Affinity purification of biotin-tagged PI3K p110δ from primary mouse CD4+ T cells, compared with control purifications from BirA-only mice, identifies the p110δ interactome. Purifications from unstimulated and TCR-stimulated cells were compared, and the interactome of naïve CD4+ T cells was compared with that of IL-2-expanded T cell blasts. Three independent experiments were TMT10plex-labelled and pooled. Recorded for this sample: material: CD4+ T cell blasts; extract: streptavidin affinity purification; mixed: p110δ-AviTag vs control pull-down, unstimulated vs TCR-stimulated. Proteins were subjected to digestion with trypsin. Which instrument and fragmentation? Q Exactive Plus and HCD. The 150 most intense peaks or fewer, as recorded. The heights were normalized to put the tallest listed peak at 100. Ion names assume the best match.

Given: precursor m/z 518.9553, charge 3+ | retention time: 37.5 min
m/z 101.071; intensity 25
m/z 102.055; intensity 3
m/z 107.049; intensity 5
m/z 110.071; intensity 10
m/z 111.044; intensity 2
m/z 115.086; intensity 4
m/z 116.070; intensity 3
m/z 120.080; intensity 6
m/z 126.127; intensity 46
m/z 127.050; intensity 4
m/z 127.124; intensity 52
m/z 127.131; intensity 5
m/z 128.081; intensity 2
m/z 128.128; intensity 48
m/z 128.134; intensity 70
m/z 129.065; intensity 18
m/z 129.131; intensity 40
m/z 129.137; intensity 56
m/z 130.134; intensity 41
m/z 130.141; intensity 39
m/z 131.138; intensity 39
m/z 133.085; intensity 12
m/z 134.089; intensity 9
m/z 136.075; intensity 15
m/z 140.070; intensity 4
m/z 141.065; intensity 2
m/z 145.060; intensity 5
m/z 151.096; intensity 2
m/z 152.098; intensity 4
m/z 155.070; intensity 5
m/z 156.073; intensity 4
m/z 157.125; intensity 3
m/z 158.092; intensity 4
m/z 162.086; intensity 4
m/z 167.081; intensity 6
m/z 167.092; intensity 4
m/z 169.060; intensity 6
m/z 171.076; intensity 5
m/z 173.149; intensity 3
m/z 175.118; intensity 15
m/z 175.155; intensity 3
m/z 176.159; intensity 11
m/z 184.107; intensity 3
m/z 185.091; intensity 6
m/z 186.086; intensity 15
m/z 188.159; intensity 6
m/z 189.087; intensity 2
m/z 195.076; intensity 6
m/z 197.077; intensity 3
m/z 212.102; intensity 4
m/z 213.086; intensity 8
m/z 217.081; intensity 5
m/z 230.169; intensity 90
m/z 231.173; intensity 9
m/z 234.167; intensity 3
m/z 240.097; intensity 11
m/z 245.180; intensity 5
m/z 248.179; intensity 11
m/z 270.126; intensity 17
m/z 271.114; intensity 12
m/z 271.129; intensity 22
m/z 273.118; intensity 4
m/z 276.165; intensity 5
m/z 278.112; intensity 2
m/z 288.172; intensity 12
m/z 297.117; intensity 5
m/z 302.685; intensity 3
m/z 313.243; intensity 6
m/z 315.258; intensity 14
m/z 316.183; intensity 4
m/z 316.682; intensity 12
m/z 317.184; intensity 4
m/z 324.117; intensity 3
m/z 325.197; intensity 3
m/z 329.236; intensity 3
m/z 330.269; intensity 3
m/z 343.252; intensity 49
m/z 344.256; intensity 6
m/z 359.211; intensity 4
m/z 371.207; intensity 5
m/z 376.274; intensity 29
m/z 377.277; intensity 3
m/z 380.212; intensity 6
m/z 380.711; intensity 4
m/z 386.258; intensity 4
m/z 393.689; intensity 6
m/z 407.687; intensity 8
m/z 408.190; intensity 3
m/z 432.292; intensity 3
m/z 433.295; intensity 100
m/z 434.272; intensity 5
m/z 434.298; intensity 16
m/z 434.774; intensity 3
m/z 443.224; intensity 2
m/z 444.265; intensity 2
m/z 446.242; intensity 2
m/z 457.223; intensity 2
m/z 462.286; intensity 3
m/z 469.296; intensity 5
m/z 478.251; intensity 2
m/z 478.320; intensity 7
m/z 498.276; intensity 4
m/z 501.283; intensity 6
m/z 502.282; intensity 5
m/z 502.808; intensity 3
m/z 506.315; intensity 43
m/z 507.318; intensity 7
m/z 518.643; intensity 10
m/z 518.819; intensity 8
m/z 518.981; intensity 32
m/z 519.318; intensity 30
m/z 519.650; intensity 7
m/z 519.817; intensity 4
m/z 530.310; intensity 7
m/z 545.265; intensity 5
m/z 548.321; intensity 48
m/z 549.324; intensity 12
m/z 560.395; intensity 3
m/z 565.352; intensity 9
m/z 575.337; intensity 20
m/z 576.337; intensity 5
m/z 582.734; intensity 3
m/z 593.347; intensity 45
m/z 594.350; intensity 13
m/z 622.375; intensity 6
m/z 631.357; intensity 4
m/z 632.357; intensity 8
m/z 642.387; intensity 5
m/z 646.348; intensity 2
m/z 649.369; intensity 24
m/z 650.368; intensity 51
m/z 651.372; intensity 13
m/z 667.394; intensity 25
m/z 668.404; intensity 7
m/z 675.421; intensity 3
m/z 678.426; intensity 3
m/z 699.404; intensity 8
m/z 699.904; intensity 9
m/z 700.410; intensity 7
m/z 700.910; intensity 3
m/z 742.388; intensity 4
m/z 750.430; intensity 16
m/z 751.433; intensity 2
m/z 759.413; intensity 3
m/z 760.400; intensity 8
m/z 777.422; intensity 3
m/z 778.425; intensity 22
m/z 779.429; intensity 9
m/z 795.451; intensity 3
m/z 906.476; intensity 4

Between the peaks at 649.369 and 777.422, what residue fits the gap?
They sit 128.053 apart, and that matches glutamine (Q) (residue mass 128.059).

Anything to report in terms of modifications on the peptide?
Yes, it carries a TMT 6/10/11-plex tag on the N-terminus and a TMT 6/10/11-plex tag on K10.

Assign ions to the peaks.
y1 +K[TMT6plex] at 376.27, y2 +G at 433.30, y3 +D at 548.32, y4 +T at 649.37, y5 +Q at 777.42, b1 +[TMT6plex]-L at 343.25, b2 +Y at 506.32, b3 +S at 593.35, b4 +G at 650.37, b5 +Q at 778.43, b6 +Q at 906.48, y3-H2O at 530.31, y4-H2O at 631.36, y4-H2O^2+ at 316.18, y5-H2O at 759.41, y5-NH3 at 760.40, y5-H2O^2+ at 380.21, b3-H2O at 575.34, b4-H2O at 632.36, a1 at 315.26, a2 at 478.32, a3 at 565.35, a4 at 622.38, a5 at 750.43, int(SG-H2O) at 127.05, int(SG) at 145.06, int(GQ-CO) at 158.09, int(GQ) at 186.09, int(TD-CO) at 189.09, int(TD) at 217.08, int(SGQ) at 273.12, immonium Q at 101.07, immonium Y at 136.08, whole tag at 230.17, tag reporter at 126.13, tag reporter at 127.12, tag reporter at 127.13, tag reporter at 128.13, tag reporter at 128.13, tag reporter at 129.13, tag reporter at 129.14, tag reporter at 130.13, tag reporter at 130.14, tag reporter at 131.14, whole tag M+1 at 231.17, b1 M+1 at 344.26, y1 M+1 at 377.28, y5-H2O^2+ M+1 at 380.71, y2 M+1 at 434.30, b2 M+1 at 507.32, y3 M+1 at 549.32, b3-H2O M+1 at 576.34, b3 M+1 at 594.35, b4 M+1 at 651.37, a5 M+1 at 751.43, b5 M+1 at 779.43

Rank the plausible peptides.
[TMT6plex]-LYSGQQTDGK[TMT6plex] (99%)

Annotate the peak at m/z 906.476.
The peak at m/z 906.476 comes from b6, that is, the first 6 residues (LYSGQQ), charge 1+.